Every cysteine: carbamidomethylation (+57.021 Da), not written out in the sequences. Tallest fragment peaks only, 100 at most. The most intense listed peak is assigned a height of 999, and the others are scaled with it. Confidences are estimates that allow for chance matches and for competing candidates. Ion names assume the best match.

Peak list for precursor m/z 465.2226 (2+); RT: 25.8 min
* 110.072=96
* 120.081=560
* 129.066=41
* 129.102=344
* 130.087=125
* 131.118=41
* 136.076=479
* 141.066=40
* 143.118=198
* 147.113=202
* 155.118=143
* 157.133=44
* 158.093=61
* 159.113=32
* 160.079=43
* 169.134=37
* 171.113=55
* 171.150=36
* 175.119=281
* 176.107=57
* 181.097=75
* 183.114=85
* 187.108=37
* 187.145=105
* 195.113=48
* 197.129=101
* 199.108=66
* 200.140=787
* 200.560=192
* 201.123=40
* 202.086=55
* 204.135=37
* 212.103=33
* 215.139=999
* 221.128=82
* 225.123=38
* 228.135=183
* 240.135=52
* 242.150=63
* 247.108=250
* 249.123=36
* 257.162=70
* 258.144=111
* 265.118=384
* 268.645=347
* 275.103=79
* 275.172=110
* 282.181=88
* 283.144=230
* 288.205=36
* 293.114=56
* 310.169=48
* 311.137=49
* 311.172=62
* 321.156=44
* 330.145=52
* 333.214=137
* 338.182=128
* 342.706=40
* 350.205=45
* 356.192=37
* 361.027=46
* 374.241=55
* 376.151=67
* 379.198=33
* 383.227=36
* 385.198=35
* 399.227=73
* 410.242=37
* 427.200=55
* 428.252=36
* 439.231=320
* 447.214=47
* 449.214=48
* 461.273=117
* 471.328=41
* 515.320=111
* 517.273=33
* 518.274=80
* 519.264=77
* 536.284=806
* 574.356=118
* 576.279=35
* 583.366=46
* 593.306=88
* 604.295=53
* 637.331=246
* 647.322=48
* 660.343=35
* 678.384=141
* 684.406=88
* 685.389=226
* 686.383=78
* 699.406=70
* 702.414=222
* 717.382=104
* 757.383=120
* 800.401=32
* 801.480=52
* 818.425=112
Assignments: immonium Y at 136.076, y1-NH3 at 158.093, y1 at 175.119, a2 at 265.118, y4^2 at 268.645, b2-H2O at 275.103, b2 at 293.114, y2-NH3 at 321.156, y2 at 338.182, b3-H2O at 376.151, y3 at 439.231, y4-H2O at 518.274, y4 at 536.284, y5 at 637.331, y6 at 800.401
Assignment: EYTPTYR
Estimated confidence: 0.99
Modified residues: none
Precursor error: +1.7 ppm
Share of listed intensity explained: 27%
Bond coverage: 6 of 6

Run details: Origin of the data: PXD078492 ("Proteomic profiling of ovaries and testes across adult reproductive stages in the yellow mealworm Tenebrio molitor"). Species: Tenebrio molitor. Cleaved with trypsin. MS2 spectra: HCD, acquired on Q Exactive HF.